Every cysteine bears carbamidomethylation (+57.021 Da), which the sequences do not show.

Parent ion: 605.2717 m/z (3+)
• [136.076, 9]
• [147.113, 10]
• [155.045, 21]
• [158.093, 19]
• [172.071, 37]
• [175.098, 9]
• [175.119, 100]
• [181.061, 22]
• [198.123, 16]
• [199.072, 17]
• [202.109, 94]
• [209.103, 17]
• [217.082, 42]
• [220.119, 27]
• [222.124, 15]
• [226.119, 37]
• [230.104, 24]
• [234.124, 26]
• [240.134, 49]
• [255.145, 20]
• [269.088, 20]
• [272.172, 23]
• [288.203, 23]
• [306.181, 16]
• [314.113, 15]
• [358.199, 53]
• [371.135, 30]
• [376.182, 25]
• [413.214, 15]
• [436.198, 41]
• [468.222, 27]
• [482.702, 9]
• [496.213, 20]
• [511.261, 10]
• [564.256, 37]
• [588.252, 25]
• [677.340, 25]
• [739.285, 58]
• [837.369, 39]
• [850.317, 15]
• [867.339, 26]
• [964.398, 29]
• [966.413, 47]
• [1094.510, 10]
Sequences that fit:
* GNNFASEKECLQTCR [99%]
Modifications: only the fixed ones | Calculated mass: 1812.7883 Da | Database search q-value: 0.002 | Taxon: Equus caballus | Neutral mass: 1812.793 Da | Cleavage: one end was not made by the enzyme
Marked peaks: y1 175.119 | y3 436.198 | y4 564.256 | y5 677.340 | y6 837.369 | y7 966.413 | y8 1094.510 | b2 172.071 | y1-NH3 158.093 | b2-NH3 155.045 | b3-NH3 269.088

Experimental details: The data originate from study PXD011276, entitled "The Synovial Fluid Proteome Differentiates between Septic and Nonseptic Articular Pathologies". The biological material was derived from Equus caballus. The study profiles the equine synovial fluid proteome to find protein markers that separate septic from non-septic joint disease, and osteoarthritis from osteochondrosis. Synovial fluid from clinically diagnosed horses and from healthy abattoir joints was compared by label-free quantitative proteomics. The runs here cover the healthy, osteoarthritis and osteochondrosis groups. Recorded for this sample: material: synovial fluid; health: osteochondrosis; extract: ProteoMiner low-abundance protein enrichment, on-bead tryptic digest. Cleaved with trypsin. Source instrument: Q Exactive.